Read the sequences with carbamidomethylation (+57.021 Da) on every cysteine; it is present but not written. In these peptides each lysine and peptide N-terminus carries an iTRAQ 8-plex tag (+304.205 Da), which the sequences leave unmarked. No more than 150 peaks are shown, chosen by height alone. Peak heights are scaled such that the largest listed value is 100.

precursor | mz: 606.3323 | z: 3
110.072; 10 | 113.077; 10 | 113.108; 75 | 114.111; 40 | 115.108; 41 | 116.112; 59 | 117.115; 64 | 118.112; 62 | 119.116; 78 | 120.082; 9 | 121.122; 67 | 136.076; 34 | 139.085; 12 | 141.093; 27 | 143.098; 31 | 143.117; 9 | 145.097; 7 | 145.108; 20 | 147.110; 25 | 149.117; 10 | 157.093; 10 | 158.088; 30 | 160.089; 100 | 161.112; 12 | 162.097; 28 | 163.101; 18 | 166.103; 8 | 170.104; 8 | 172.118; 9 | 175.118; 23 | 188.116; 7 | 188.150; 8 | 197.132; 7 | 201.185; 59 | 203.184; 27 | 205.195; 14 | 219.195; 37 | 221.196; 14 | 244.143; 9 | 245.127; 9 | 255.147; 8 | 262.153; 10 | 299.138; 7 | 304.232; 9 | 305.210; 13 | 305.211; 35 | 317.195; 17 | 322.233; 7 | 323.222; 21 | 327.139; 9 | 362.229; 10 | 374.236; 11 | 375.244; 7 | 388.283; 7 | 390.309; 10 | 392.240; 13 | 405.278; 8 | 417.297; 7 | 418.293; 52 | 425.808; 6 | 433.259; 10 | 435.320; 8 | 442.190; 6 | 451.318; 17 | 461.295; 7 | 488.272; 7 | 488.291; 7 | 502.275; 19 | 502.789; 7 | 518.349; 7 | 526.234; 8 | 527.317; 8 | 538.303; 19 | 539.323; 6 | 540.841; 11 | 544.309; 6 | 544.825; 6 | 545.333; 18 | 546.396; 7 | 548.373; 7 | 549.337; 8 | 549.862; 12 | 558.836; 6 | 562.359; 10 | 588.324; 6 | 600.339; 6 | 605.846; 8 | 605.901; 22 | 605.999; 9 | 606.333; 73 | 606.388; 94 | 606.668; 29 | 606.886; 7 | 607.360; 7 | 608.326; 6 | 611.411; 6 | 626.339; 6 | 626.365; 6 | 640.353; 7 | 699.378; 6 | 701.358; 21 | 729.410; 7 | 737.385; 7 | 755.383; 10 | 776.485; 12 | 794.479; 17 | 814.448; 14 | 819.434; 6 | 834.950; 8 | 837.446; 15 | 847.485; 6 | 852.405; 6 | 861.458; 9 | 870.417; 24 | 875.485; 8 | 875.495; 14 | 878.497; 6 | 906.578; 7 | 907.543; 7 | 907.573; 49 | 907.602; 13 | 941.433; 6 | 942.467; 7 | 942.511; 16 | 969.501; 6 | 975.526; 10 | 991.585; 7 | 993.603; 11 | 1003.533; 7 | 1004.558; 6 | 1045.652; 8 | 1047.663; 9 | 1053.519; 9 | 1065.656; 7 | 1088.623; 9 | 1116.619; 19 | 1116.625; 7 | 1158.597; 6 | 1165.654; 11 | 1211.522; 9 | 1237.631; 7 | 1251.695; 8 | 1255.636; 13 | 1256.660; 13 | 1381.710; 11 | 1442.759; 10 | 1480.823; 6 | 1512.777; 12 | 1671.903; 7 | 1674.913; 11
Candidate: TRPSEQLYYLSR (high, 99%)
PTMs: only the fixed ones
Calculated mass: 1815.9786 Da
Mass error: -1.9 ppm
Cleavages seen: 9 of 11
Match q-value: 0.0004
Protein: Double-stranded RNA-binding protein Staufen homolog 1 (Stau1, Q9Z108)
Protein positions: 397-408
Precursor neutral mass: 1815.975 Da
Residues the ladder does not order: T1-R2, S4-E5
Marked peaks:
113.108  tag reporter
114.111  tag reporter
115.108  tag reporter
116.112  tag reporter
117.115  tag reporter
118.112  tag reporter
119.116  tag reporter
121.122  tag reporter
136.076  Y immonium
175.118  y1
244.143  y2-18
245.127  y2-17
262.153  y2
305.211  intact tag
502.275  b6^2+
538.303  y4
545.333  b2-17
562.359  b2
600.339  precursor-18^3+
606.333  precursor^3+
606.668  precursor^3+ M+1
640.353  b8^2+
701.358  y5
729.410  b4-17
814.448  y6
875.485  b5
942.511  y7
1003.533  b6
1053.519  y8-18
1116.625  b7
1158.597  y9
1237.631  y10-18
1255.636  y10
1442.759  b9

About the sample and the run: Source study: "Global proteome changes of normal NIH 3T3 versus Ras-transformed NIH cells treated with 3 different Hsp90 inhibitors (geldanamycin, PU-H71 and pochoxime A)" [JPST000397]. Taxon: Mus musculus. The sample: material: cultured fibroblast cells; time: 24 h treatment; medium: DMEM with 10% fetal bovine serum; mixed in run: normal NIH-3T3 and Ras-transformed NIH-3T3 cells treated with vehicle (DMSO), geldanamycin, PU-H71 or pochoxime A. Enzyme: trypsin. Data were collected on TripleTOF 5600.